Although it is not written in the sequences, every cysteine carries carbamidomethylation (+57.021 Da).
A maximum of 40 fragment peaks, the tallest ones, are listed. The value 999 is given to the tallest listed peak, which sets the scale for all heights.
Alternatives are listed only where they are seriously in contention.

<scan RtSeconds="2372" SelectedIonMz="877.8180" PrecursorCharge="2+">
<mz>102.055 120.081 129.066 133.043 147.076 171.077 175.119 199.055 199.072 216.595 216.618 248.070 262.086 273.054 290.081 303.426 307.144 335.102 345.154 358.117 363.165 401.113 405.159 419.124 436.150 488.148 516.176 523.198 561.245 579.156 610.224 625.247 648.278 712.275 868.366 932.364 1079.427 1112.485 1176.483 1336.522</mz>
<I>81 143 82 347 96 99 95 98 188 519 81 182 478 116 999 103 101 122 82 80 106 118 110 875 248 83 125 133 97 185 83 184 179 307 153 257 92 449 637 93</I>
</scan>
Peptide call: CEECPFGYSGM(ox)NCK, 0.99
PTMs: oxidation on M11
Bond coverage: 8 of 13
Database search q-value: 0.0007
Protein match: Mucin-13 (Muc13, P19467)
Taxon: Mus musculus
Neutral mass: 1753.621 Da
Order taken from the database: C1-E2, G7-Y8, G10-N12, C13-K14
Peak identities:
102.06	immonium E
120.08	immonium F
133.04	a1
262.09	a2
290.08	b2
307.14	y2
401.11	b3-H2O
405.16	internal-CPF
419.12	b3
516.18	internal-EECP
561.25	y5-CH4SO
579.16	b4
625.25	y5
648.28	y6-CH4SO
712.28	y6
868.37	y8-CH4SO
932.36	y8
1079.43	y9
1112.49	y10-CH4SO
1176.48	y10
1336.52	y11

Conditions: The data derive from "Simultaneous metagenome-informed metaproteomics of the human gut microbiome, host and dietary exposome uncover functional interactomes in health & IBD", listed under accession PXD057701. Organisms in this study: Homo sapiens and Mus musculus. Protease: trypsin. Tandem mass spectra were obtained by HCD.